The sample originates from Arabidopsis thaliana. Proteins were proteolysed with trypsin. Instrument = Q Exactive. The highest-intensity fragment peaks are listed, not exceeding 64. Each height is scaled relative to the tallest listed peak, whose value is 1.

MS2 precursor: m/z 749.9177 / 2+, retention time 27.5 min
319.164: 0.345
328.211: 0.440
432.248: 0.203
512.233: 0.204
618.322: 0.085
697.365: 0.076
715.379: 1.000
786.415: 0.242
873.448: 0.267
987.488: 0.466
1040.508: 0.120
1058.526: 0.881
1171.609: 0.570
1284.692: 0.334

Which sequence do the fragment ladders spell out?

The precursor ion (m/z 749.9177, charge 2+) has a neutral mass of 1497.821 Da.

The y series goes from the C-terminus, and its starting value is water plus a proton (19.018):
y ion 319.164: +300.146 = a gap, not read here
y ion 432.248: +113.084 = L/I
y ion 618.322: +186.074 = W
y ion 715.379: +97.057 = P
y ion 786.415: +71.036 = A
y ion 873.448: +87.033 = S
y ion 987.488: +114.040 = N
y ion 1058.526: +71.038 = A
y ion 1171.609: +113.083 = L/I
y ion 1284.692: +113.083 = L/I
Between the last y ion and the whole peptide (MH+): 214.14 = a gap that could be L/I + T

What the steps support is {214.14}LLANSAPWL{300.146}; they leave the rest open. Mass does not tell L from I, so L stands for either.

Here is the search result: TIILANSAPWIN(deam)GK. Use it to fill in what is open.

TI accounts for the 214.14 gap (calc. 214.132).
N(deam)GK accounts for the 300.146 gap (calc. 300.143).
The peptide's calculated mass is 1497.819 Da.

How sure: 95%
Assigned peaks:
319.164 → y3
432.248 → y4
618.322 → y5
715.379 → y6
786.415 → y7
873.448 → y8
987.488 → y9
1058.526 → y10
1171.609 → y11
1284.692 → y12
1040.508 → y10-H2O